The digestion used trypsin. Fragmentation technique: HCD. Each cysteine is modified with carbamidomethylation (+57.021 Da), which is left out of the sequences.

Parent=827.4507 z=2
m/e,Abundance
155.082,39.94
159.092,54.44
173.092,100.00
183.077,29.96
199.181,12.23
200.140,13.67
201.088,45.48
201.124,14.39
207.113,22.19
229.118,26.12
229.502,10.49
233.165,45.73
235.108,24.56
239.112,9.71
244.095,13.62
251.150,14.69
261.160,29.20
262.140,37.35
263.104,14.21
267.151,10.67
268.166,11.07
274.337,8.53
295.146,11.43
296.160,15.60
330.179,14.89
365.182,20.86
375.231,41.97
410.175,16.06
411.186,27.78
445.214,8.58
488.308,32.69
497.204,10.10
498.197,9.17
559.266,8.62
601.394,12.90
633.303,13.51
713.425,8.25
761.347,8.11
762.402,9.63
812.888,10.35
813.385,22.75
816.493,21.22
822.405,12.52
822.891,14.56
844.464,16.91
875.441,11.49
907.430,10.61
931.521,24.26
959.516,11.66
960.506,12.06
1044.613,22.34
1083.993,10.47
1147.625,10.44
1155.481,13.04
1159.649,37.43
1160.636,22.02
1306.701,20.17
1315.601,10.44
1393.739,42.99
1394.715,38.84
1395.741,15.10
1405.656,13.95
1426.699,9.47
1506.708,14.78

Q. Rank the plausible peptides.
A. IFSFDLDNTLILSR (99%)

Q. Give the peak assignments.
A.
a2+: 233.165
b2+: 261.160
b3-H2O+: 330.179
y3+: 375.231
int. FSFD: 497.204
y5+: 601.394
y13-NH3++: 762.402
y7+: 816.493
y8+: 931.521
y9+: 1044.613
y10+: 1159.649
y11+: 1306.701
y12+: 1393.739

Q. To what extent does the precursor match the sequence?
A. The mass error is +5.7 ppm, as the calculated m/z is 827.4460.

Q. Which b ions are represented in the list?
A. b2.

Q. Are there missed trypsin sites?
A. Zero missed sites.

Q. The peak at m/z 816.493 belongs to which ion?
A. m/z: 816.493 | Ion: y7+ | Description: the last 7 residues (NTLILSR), charge 1+